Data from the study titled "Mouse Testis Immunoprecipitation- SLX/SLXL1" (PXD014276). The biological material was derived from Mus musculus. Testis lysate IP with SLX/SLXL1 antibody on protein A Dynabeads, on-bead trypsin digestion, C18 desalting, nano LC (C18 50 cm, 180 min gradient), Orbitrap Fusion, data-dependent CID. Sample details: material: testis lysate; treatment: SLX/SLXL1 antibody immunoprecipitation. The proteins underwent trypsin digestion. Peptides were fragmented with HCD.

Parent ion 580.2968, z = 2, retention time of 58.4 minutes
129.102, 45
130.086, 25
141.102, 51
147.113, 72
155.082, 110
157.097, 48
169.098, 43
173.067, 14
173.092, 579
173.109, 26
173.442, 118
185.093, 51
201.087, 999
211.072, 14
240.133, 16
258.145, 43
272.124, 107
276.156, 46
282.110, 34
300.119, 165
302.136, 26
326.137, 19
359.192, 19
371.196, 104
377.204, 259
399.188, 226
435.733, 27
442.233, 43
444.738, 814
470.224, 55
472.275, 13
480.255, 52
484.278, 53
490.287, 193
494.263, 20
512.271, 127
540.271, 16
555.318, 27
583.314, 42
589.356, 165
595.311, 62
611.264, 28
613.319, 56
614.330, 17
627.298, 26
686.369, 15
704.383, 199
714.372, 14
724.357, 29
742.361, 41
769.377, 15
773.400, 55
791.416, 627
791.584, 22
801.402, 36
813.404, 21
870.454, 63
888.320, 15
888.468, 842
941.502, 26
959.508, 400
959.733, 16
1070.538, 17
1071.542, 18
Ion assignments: 147.113 y1, 276.156 y2, 377.204 y3, 490.287 y4, 589.356 y5, 704.383 y6, 791.416 y7, 888.468 y8, 444.738 y8++, 959.508 y9, 480.255 y9++, 201.087 b2, 272.124 b3, 129.102 y1-H2O, 130.086 y1-NH3, 258.145 y2-H2O, 359.192 y3-H2O, 472.275 y4-H2O, 686.369 y6-H2O, 773.400 y7-H2O, 870.454 y8-H2O, 435.733 y8-H2O++, 941.502 y9-H2O, 1070.538 y10-H2O, 173.092 a2, 141.102 internal AP-CO, 157.097 internal PS-CO, 169.098 internal AP, 185.093 internal PS, 282.110 internal PSD-H2O, 300.119 internal PSD, 302.136 internal SDV, 399.188 internal PSDV, 512.271 internal PSDVI, 613.319 internal PSDVIT, 1071.542 y10-H2O iso1
Potential peptides: {"AEAPSDVITEK": "near certain"}
Elemental formula: C49H82N12O20
Error: +1.9 ppm
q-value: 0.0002
Precursor neutral mass: 1158.579 Da